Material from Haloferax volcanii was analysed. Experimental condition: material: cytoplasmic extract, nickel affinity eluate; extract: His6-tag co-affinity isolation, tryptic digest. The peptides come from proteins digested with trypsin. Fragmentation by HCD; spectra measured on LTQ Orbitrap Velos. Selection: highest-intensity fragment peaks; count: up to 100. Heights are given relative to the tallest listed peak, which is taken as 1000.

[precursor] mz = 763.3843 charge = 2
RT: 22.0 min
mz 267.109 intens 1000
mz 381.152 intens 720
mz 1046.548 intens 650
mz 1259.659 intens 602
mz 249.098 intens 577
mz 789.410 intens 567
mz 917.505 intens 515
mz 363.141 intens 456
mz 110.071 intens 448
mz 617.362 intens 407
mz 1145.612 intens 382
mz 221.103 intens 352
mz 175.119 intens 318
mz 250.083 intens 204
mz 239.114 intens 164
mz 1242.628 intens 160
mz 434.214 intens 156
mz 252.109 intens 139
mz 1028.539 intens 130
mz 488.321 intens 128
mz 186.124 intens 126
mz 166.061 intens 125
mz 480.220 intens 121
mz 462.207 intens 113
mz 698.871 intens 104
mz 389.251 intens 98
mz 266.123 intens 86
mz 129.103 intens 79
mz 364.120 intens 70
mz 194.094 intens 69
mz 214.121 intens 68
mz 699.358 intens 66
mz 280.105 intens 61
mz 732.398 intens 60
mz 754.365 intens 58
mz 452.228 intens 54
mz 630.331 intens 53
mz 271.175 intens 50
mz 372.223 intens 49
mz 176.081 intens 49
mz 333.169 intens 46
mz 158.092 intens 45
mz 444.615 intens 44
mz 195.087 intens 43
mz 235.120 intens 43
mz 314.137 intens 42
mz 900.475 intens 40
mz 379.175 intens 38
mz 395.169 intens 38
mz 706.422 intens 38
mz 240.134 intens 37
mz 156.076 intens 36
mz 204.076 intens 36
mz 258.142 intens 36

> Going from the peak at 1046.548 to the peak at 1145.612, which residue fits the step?
The step is 99.064; valine (V) has residue mass 99.068 and matches it.

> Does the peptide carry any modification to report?
No, nothing to report.

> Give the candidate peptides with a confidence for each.
EHNVEKGDEVTIR [very high, 99%]

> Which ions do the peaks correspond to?
175.12 = y1, 389.25 = y3, 488.32 = y4, 617.36 = y5, 789.41 = y7, 917.51 = y8, 1046.55 = y9, 1145.61 = y10, 1259.66 = y11, 630.33 = y11++, 267.11 = b2, 381.15 = b3, 480.22 = b4, 158.09 = y1-NH3, 271.18 = y2-NH3, 372.22 = y3-NH3, 900.48 = y8-NH3, 1028.54 = y9-H2O, 1242.63 = y11-NH3, 249.10 = b2-H2O, 363.14 = b3-H2O, 462.21 = b4-H2O, 239.11 = a2, 452.23 = a4, 186.12 = internal KG, 214.12 = internal NV, 252.11 = internal HN, 110.07 = imm(H)